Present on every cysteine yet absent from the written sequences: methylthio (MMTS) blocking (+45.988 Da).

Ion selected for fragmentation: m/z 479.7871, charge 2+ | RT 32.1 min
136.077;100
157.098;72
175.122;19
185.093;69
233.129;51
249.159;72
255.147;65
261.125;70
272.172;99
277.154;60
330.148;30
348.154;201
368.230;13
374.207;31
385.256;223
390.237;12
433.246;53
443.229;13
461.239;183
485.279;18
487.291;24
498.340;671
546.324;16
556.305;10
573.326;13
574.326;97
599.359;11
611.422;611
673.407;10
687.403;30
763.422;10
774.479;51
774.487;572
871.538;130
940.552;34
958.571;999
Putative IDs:
1. SPYLIIPR: almost certain, 99%
Mods: none
Theoretical neutral mass: 957.5648 Da
Precursor error: -5.3 ppm
Intensity explained: 97%
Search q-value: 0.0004
From protein: Calpain-like cysteine peptidase, putative cysteine peptidase, Clan CA, family C2, putative (TB927.1.2110, Q4GZ10)
Protein positions: 596-603
Measured neutral mass: 957.560 Da
Peak assignments: 136.077 [imm Y]; 157.098 [a2]; 175.122 [y1]; 185.093 [b2]; 233.129 [int(PY-CO)]; 249.159 [int(YL-CO)]; 255.147 [y2-NH3]; 261.125 [int(PY)]; 272.172 [y2]; 277.154 [int(YL)]; 330.148 [b3-H2O]; 348.154 [b3]; 368.230 [y3-NH3]; 374.207 [int(PYL)]; 385.256 [y3]; 390.237 [int(YLI)]; 433.246 [a4]; 443.229 [b4-H2O]; 461.239 [b4]; 487.291 [int(PYLI)]; 498.340 [y4]; 546.324 [a5]; 556.305 [b5-H2O]; 574.326 [b5]; 611.422 [y5]; 687.403 [b6]; 774.487 [y6]; 871.538 [y7]; 958.571 [p]

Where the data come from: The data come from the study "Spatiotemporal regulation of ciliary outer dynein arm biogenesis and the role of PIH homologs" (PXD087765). This sample is of Trypanosoma brucei origin. Conditions of this sample: genotype: PIH1D1 RNAi knockdown. Protease for the digest: trypsin. The instrument was TripleTOF 5600.